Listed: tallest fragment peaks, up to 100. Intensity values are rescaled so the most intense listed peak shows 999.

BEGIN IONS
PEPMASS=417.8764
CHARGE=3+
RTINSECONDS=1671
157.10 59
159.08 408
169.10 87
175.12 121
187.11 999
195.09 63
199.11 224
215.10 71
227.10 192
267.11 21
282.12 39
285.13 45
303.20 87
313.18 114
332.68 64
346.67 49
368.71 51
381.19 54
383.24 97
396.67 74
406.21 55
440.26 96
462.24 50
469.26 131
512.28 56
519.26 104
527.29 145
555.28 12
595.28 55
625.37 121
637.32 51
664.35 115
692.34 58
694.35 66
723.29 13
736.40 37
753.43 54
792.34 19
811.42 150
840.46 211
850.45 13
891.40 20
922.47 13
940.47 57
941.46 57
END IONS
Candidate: DVPEFHSHGVK, 0.99
Mods: none
Molecular formula: C56H82N16O17
Monoisotopic mass: 1250.6044 Da
Mass error: +2.4 ppm
Backbone bonds with an ion: 7 of 10
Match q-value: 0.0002
Protein match: Fibrinogen alpha chain (LOC106578169, A0A1S3N9Y0)
Location: 473-483
Organism: Salmo salar
Peptide ends: one end was not made by the enzyme
Order taken from the database: D1-V2, G9-K11
Peak identities:
303.20 y3
440.26 y4
527.29 y5
664.35 y6
332.68 y6(2+)
811.42 y7
406.21 y7(2+)
940.47 y8
519.26 y9(2+)
215.10 b2
187.11 a2
157.10 int(GV)
195.09 int(HG)
199.11 int(PE-CO)
227.10 int(PE)
282.12 int(SHG)
285.13 int(FH)
381.19 int(SHGV)

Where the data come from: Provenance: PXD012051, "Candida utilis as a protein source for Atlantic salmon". The biological source of the sample is Salmo salar. Sample conditions: material: blood plasma. The protease used was trypsin. These spectra were measured on Q Exactive.